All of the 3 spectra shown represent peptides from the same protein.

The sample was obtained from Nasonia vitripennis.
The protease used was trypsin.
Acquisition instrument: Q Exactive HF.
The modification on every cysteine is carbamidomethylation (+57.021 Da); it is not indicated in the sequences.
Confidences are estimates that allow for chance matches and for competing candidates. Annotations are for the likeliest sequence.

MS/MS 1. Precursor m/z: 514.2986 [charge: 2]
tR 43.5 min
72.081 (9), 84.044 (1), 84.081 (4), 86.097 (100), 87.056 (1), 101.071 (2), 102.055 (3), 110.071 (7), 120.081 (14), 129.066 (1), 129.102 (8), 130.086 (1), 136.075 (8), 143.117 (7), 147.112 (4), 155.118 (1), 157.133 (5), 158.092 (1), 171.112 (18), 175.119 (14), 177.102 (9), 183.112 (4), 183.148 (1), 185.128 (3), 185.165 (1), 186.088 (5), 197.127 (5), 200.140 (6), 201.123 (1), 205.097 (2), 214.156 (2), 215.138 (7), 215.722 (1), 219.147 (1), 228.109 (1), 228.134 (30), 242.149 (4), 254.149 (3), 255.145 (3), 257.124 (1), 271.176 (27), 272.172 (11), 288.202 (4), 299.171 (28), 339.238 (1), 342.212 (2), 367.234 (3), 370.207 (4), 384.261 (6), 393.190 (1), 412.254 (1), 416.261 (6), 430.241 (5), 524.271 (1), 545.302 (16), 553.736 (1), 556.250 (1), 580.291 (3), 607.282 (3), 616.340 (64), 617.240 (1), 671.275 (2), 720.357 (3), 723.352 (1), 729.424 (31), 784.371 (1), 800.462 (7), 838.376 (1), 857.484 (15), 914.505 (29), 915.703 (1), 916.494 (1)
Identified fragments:
y1 +R: 175.119
y2 +L: 288.202
y3 +Q: 416.261
y4 +E: 545.302
y5 +A: 616.340
y6 +I: 729.424
y7 +A: 800.462
y8 +G: 857.484
y9 +G: 914.505
b2 +LG: 171.112
b3 +G: 228.134
b4 +A: 299.171
b5 +I: 412.254
y1-NH3: 158.092
y2-NH3: 271.176
a2: 143.117
a3: 200.140
a5: 384.261
int. GA: 129.066
int. AI-CO: 157.133
int. AI: 185.128
int. GGA: 186.088
int. QL-CO: 214.156
int. QL: 242.149
immonium E-H2O: 84.044
immonium L/I: 86.097
immonium Q: 101.071
immonium E: 102.055
Best hit: LGGAIAEQLR
Probability: 99%

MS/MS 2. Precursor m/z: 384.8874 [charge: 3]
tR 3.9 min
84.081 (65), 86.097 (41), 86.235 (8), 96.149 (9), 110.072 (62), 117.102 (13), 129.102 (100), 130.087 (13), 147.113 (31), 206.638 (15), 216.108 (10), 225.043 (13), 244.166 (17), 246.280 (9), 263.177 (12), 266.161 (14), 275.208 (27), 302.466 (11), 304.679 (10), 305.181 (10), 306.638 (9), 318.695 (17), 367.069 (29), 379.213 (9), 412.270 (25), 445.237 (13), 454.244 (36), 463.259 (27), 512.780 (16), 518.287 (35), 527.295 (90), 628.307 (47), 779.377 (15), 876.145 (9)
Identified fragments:
y1 +K: 147.113
y2 +K: 275.208
y3 +H: 412.270
y3(2+): 206.638
y4(2+) +I: 263.177
y7(2+) +RDE: 463.259
y8(2+) +Q: 527.295
b5: 628.307
y1-H2O: 129.102
y1-NH3: 130.087
y5-H2O(2+): 318.695
y8-H2O(2+): 518.287
precursor-NH3(3+): 379.213
int. HK: 266.161
immonium K-NH3: 84.081
immonium L/I: 86.097
immonium H: 110.072
Best hit: VQRDEIHKK
Probability: 99%

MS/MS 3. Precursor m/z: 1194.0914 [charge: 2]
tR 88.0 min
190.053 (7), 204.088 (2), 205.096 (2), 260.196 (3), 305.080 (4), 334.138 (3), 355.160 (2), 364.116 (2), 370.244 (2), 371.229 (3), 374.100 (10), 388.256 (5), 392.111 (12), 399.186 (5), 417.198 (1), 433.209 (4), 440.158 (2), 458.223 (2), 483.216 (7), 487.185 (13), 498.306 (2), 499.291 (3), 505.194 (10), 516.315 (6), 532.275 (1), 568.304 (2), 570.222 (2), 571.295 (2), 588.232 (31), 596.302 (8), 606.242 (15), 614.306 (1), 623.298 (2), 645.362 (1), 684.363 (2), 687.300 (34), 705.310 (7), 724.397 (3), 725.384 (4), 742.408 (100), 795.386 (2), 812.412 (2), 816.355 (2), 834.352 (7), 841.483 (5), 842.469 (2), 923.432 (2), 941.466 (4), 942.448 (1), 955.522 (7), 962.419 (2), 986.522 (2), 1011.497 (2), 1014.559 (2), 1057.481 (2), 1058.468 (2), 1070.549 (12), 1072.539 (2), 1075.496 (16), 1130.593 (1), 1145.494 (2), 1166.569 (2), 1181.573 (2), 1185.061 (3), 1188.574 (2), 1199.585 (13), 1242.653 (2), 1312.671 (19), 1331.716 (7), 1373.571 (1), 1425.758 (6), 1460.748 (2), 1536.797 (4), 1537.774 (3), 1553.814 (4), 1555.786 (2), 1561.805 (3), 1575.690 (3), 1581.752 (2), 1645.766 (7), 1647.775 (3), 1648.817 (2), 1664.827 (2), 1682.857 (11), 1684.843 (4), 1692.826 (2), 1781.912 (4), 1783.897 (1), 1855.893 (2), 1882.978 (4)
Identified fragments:
y2 +LK: 260.196
y3 +Q: 388.256
y4 +Q: 516.315
y5 +E: 645.362
y6 +P: 742.408
y7 +V: 841.483
y8 +N: 955.522
y9 +D: 1070.549
y10 +E: 1199.585
y11 +L: 1312.671
y12 +I: 1425.758
y13 +Q: 1553.814
y14 +E: 1682.857
y15 +V: 1781.912
y16 +T: 1882.978
b1 +[Acetyl]-M[Oxidation]: 190.053
b2 +D: 305.080
b3 +S: 392.111
b4 +L: 505.194
b5 +T: 606.242
b6 +V: 705.310
b7 +E: 834.352
b8 +Q: 962.419
b9 +I: 1075.496
b10 +L: 1188.574
b14: 1645.766
y3-H2O: 370.244
y3-NH3: 371.229
y4-H2O: 498.306
y4-NH3: 499.291
y6-H2O: 724.397
y6-NH3: 725.384
y10-H2O: 1181.573
y13-NH3: 1536.797
y14-H2O: 1664.827
b3-H2O: 374.100
b4-H2O: 487.185
b5-H2O: 588.232
b6-H2O: 687.300
b7-H2O: 816.355
b9-CH4SO: 1011.497
b9-H2O: 1057.481
b9-NH3: 1058.468
b14-CH4SO: 1581.752
a3: 364.116
precursor-H2O(2+): 1185.061
int. PEQ: 355.160
int. DSLT: 417.198
int. TVEQ: 458.223
int. PEQQ: 483.216
int. PEQQL: 596.302
Best hit: [Acetyl]-M[Oxidation]DSLTVEQILEDNVPEQQLK
Probability: 99%

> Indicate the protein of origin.
Beta-ureidopropionase (100113520, A0A7M7G525).

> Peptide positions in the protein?
MDSLTVEQILEDNVPEQQLK (1-20), LGGAIAEQLR (52-61), VQRDEIHKK (85-93).

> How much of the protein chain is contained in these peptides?
39 of 378 residues; coverage 10%.